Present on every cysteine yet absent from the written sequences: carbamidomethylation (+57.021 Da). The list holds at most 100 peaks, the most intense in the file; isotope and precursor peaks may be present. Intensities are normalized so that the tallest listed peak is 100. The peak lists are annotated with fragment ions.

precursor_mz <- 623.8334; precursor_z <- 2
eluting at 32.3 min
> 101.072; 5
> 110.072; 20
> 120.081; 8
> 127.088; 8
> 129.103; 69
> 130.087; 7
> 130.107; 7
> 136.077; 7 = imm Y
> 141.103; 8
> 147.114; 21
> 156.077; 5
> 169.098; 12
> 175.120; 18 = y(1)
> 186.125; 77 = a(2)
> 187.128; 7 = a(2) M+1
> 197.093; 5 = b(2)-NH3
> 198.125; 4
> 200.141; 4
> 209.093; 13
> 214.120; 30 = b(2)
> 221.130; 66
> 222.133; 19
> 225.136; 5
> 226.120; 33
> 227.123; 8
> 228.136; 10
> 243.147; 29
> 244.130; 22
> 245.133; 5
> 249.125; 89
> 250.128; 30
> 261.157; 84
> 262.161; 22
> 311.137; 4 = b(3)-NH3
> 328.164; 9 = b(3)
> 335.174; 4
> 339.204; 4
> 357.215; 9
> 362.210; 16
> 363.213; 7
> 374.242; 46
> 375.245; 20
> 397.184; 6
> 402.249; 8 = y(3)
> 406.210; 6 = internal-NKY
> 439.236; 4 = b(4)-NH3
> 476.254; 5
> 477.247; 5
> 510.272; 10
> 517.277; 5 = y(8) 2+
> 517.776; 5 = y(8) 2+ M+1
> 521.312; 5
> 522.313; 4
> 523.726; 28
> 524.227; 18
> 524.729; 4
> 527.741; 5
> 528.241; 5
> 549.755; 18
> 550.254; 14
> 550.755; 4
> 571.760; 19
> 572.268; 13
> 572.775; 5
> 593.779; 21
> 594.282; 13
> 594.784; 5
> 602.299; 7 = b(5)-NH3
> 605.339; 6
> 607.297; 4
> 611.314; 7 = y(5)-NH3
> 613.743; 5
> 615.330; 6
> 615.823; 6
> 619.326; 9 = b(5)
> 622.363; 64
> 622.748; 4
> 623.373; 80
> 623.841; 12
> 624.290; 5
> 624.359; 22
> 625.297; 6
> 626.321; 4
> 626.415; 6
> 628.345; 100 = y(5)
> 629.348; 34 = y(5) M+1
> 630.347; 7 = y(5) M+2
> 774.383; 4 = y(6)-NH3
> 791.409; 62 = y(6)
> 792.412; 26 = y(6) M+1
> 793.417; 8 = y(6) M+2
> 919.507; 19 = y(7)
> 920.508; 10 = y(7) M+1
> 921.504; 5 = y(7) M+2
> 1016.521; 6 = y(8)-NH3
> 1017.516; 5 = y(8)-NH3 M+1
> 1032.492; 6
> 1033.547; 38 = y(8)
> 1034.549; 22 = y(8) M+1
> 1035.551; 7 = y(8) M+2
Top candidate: NVNKYPENLR
ID confidence: very high, 99%
Chemical formula: C54H87N17O17
Calculated mass: 1245.6466 Da
Precursor error: +4.5 ppm

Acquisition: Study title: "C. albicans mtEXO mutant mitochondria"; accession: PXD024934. Derived from Candida albicans. Conditions of this sample: material: isolated mitochondria; extract: FASP trypsin digest. Proteolysis: trypsin. Note that the data were acquired on LTQ Orbitrap Elite with HCD fragmentation.